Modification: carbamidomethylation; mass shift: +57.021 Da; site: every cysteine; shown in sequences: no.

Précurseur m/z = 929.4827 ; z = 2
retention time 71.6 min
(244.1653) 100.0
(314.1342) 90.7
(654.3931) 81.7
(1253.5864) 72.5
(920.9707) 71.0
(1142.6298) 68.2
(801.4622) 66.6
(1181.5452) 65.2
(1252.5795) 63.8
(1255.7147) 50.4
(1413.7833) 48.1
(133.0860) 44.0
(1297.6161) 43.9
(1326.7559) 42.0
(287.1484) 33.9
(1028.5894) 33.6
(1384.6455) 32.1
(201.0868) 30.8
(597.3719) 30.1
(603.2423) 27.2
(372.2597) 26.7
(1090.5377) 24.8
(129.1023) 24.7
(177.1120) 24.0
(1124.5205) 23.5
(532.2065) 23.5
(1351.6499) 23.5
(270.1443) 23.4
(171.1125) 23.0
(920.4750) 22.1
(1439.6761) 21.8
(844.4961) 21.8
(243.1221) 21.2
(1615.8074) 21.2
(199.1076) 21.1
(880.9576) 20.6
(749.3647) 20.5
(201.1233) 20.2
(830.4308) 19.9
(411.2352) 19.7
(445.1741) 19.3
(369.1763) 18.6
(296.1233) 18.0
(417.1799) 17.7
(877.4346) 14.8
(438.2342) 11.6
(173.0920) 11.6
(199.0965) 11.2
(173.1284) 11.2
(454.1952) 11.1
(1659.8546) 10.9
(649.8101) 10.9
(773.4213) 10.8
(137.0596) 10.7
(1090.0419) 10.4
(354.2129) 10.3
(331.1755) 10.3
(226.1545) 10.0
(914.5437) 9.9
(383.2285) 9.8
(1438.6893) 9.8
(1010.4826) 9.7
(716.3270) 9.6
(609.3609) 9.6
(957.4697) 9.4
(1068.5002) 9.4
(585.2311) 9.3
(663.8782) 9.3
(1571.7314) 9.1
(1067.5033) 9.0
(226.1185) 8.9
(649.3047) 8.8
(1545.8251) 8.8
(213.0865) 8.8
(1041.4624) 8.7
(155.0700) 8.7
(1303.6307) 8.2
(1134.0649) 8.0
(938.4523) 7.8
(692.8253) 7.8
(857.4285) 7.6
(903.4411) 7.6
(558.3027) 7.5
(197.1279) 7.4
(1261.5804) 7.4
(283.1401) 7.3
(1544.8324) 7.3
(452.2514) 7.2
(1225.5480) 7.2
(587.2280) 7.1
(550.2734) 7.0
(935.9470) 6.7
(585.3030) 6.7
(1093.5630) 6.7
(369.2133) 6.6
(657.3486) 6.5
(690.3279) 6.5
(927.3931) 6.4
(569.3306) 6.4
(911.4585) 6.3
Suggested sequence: PTDMSALNNLFGPQKPK (very high)
Mods: none
Elemental formula: C82H132N22O25S
Matched intensity: 51%
Bond coverage: 14 of 16
Neutral mass: 1856.951 Da
Residues the ladder does not order: P13-Q14, P16-K17
Peak labels:
m/z 129.1023: y1-H2O
m/z 171.1125: a2
m/z 199.1076: b2
m/z 226.1185: int PQ
m/z 226.1545: y2-H2O
m/z 244.1653: y2
m/z 283.1401: int GPQ
m/z 296.1233: b3-H2O
m/z 314.1342: b3
m/z 354.2129: int PQK
m/z 372.2597: y3
m/z 411.2352: int GPQK
m/z 417.1799: a4
m/z 445.1741: b4
m/z 532.2065: b5
m/z 585.2311: b6-H2O
m/z 597.3719: y5
m/z 603.2423: b6
m/z 654.3931: y6
m/z 663.8782: y12(2+)
m/z 716.3270: b7
m/z 801.4622: y7
m/z 830.4308: y15(2+)
m/z 880.9576: y16(2+)
m/z 914.5437: y8
m/z 920.4750: prec-H2O(2+)
m/z 920.9707: prec-NH3(2+)
m/z 927.3931: b9-NH3
m/z 1028.5894: y9
m/z 1142.6298: y10
m/z 1255.7147: y11
m/z 1261.5804: b12
m/z 1326.7559: y12
m/z 1413.7833: y13
m/z 1544.8324: y14
m/z 1545.8251: y14 isotope
m/z 1659.8546: y15

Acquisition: Source species: Homo sapiens. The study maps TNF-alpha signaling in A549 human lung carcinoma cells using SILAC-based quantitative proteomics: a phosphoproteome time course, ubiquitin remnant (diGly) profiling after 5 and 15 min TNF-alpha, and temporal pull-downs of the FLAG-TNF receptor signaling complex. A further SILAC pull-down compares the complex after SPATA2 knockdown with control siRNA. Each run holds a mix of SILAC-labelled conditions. Experimental condition: strain: A549; material: cells; treatment: TNF-alpha; extract: FLAG-TNF receptor complex pull-down, in-gel digestion; method: SILAC labelling; fraction: 3. The protein sample was treated with trypsin for digestion. Spectra were acquired by HCD fragmentation.